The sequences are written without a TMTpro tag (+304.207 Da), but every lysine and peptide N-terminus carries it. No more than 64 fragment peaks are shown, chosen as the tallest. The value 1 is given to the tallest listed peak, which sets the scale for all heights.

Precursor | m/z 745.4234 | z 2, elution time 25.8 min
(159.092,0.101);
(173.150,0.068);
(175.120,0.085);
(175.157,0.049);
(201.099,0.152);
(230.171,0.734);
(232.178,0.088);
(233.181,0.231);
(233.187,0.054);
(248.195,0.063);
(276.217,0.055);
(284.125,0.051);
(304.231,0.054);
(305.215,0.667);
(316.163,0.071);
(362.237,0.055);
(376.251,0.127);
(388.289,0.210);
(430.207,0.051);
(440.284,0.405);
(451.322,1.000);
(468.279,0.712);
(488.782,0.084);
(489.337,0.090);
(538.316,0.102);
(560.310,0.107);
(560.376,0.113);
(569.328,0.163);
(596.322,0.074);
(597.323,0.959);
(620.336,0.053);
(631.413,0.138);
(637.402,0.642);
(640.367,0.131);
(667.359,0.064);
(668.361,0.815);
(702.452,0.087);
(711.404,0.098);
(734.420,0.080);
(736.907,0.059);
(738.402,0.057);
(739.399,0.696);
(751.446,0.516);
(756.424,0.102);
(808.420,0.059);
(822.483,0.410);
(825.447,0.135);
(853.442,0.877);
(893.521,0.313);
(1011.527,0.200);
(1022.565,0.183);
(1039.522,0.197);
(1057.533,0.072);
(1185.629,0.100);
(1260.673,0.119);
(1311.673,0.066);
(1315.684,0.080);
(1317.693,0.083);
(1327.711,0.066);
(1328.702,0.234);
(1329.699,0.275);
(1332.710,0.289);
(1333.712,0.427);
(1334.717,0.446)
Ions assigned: y1+ = 451.322; y2+ = 637.402; y3+ = 751.446; y4+ = 822.483; y5+ = 893.521; y6+ = 1022.565; b1+ = 468.279; b2+ = 597.323; b3+ = 668.361; b4+ = 739.399; b5+ = 853.442; b6+ = 1039.522; y3-NH3+ = 734.420; a1+ = 440.284; a2+ = 569.328; a3+ = 640.367; a4+ = 711.404; a5+ = 825.447; a6+ = 1011.527; parent-NH3++ = 736.907; imm W = 159.092; intact tag = 305.215
Top candidate: YEAANWK
Confidence in the match: 0.99
Other possibilities: nothing close
Elemental formula: C57[13C]14H106N12[15N]4O18 | Bonds covered: 6 of 6 | Source protein: Proteasome subunit alpha type-6 (Psma6, Q9QUM9) | Residues: 96-102 | Precursor neutral mass: 1488.832 Da | Order not fixed by the main ion series: none

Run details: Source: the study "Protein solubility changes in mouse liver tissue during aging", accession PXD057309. The biological source of the sample is Mus musculus. Conditions of this sample: run type: fraction series; material: liver; fraction: 48. Protease used: trypsin. Instrument used: Orbitrap Exploris 480. Fragmentation used: HCD.